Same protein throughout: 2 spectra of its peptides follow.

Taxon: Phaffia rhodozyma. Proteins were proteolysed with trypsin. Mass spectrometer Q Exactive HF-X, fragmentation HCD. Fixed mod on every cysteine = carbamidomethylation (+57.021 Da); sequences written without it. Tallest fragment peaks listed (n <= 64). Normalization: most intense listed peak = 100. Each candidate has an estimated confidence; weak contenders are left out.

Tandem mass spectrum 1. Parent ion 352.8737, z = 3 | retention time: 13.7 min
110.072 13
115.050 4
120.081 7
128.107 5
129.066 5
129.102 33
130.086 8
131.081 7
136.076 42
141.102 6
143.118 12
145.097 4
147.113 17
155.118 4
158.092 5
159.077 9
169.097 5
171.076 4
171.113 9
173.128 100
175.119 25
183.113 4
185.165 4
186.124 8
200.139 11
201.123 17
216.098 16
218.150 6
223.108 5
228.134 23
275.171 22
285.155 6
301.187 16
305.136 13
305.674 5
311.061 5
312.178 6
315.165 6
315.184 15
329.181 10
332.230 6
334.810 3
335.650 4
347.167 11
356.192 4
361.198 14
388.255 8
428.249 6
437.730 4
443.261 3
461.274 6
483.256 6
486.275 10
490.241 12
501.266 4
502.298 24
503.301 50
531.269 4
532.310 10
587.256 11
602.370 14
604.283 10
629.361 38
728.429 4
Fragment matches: 147.11 y1, 332.23 y3, 461.27 y4, 532.31 y5, 629.36 y6, 315.18 y6++, 728.43 y7, 159.08 b2, 216.10 b3, 329.18 b4, 428.25 b5, 129.10 y1-H2O, 130.09 y1-NH3, 443.26 y4-H2O, 131.08 a2, 301.19 a4
Rank 1: TGGIVPAEGKK
Chance of being right: 99%
Likely also present: TVNIGAK [z=2] - 201.12 b2, 218.15 y2, 275.17 y3, 315.17 b3, 388.26 y4, 502.30 y5

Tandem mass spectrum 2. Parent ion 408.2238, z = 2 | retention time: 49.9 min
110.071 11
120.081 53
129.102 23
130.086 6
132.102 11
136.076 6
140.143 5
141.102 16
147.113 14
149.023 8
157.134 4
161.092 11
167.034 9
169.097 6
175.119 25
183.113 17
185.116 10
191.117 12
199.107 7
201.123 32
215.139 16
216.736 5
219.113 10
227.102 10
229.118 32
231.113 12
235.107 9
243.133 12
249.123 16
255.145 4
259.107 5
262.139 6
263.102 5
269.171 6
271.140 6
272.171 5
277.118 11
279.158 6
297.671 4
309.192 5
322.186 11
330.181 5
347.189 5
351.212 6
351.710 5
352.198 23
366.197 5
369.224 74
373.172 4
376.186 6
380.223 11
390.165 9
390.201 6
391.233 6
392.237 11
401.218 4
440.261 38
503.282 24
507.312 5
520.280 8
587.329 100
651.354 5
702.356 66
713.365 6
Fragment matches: 175.12 y1, 272.17 y2, 369.22 y3, 440.26 y4, 587.33 y5, 702.36 y6, 229.12 b2, 376.19 b3, 255.15 y2-NH3, 351.21 y3-H2O, 352.20 y3-NH3, 201.12 a2, 141.10 internal-AP-CO, 169.10 internal-AP, 191.12 internal-FA-CO, 219.11 internal-FA, 235.11 internal-DF-CO, 263.10 internal-DF, 120.08 F immonium
Rank 1: IDFAPPR
Chance of being right: 99%

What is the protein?
Nuclear localization sequence binding protein (A0A0F7SUG4).

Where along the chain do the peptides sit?
IDFAPPR (392-398), TGGIVPAEGKK (463-473).

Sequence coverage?
Coverage 4% (18/477 residues).